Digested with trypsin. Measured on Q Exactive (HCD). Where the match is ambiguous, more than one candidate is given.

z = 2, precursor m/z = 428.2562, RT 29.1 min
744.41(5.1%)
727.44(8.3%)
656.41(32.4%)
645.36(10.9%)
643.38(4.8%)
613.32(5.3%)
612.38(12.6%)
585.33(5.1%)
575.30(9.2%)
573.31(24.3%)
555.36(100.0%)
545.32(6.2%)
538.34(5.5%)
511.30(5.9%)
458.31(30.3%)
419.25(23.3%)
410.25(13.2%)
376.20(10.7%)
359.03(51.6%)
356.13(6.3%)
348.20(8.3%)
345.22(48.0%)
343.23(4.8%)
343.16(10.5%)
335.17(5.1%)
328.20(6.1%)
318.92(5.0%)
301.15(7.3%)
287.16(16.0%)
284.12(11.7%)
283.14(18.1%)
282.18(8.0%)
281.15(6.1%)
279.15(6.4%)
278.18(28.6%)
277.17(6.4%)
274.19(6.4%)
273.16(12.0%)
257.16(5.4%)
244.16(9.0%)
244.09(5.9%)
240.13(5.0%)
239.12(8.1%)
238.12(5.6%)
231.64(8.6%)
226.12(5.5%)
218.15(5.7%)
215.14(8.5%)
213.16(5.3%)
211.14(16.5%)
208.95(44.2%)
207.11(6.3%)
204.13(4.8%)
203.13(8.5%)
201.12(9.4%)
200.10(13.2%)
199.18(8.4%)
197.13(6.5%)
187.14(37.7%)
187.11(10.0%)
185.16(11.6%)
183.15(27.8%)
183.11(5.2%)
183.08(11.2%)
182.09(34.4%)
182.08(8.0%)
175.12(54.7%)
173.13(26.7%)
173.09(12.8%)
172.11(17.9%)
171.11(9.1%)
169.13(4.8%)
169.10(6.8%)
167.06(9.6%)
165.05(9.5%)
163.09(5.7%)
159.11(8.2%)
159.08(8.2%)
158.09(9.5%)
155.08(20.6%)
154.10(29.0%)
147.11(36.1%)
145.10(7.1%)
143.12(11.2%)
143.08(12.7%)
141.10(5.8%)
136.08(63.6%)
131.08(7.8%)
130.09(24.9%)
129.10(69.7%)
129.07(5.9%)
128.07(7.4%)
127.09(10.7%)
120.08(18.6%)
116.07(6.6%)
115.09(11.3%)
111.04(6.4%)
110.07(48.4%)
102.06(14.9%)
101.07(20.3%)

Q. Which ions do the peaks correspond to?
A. {"y1 +R": 175.12, "y2 +V": 274.19, "y3 +A": 345.22, "y4 +I": 458.31, "y5 +P": 555.36, "y5++": 278.18, "y6 +T": 656.41, "y7 +A": 727.44, "b2 +QA": 200.10, "b3 +T": 301.15, "y1-NH3": 158.09, "y2-NH3": 257.16, "y3-NH3": 328.20, "y5-NH3": 538.34, "b2-H2O": 182.09, "b2-NH3": 183.08, "b3-H2O": 283.14, "b3-NH3": 284.12, "a1": 101.07, "a2": 172.11, "prec-H2O++": 419.25, "internal-PIA": 282.18}

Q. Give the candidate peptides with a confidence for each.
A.
  QATPIAVR (prob. 0.99)

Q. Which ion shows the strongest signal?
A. m/z 555.36: y5, the last 5 residues (PIAVR), charge 1+.

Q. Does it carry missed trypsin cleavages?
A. None were missed.

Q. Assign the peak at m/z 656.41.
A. m/z 656.41, ion y6, the last 6 residues (TPIAVR), charge 1+.

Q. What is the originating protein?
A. FI22601p1 (Caf1-105-RA, S5MJB4), residues 623 to 630; number of other genes with the same peptide: 1.